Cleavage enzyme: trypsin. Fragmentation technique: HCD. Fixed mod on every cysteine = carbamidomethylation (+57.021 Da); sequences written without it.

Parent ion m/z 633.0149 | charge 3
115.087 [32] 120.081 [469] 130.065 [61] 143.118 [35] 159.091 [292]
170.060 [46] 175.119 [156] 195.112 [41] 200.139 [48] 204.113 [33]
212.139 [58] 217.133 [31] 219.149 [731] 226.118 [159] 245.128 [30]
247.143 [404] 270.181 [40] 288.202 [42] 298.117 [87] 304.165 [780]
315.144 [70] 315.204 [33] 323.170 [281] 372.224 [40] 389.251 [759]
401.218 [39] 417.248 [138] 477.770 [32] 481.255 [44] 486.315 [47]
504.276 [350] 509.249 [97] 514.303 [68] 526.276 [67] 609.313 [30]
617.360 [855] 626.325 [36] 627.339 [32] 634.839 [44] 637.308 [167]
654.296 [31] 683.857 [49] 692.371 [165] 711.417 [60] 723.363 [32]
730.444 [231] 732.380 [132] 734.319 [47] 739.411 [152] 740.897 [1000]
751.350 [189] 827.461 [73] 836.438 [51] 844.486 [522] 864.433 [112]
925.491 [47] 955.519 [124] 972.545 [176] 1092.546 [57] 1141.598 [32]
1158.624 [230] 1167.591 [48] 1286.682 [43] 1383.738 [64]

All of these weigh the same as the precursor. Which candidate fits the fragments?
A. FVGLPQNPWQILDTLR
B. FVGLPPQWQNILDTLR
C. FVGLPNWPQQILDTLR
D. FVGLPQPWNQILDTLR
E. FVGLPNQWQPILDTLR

Answer: B, FVGLPPQWQNILDTLR.

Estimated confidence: very strong, 99%
Ions assigned: 740.897: y_12^2, 617.360: y_5, 304.165: b_3, 389.251: y_3, 219.149: a_2, 844.486: y_7, 120.081: immonium F, 247.143: b_2, 504.276: y_4, 159.091: immonium W, 323.170: int(PPQ), 730.444: y_6, 1158.624: y_9, 751.350: int(PPQWQN), 972.545: y_8, 637.308: int(PPQWQ), 692.371: y_11^2, 226.118: int(PQ), 175.119: y_1, 739.411: b_7, 417.248: b_4, 732.380: y_12-NH3^2, 955.519: y_8-NH3, 509.249: int(PPQW), 827.461: y_7-NH3, 315.144: int(QW), 514.303: b_5, 1383.738: y_11, 711.417: a_7, 683.857: y_11-NH3^2, 1167.591: b_10, 925.491: b_8, 634.839: y_10-H2O^2, 1286.682: y_10, 288.202: y_2, 195.112: int(PP), 372.224: y_3-NH3, 270.181: int(VGL), 1141.598: y_9-NH3, 627.339: precursor-NH3^3, 477.770: y_8-H2O^2, 654.296: int(PQWQN)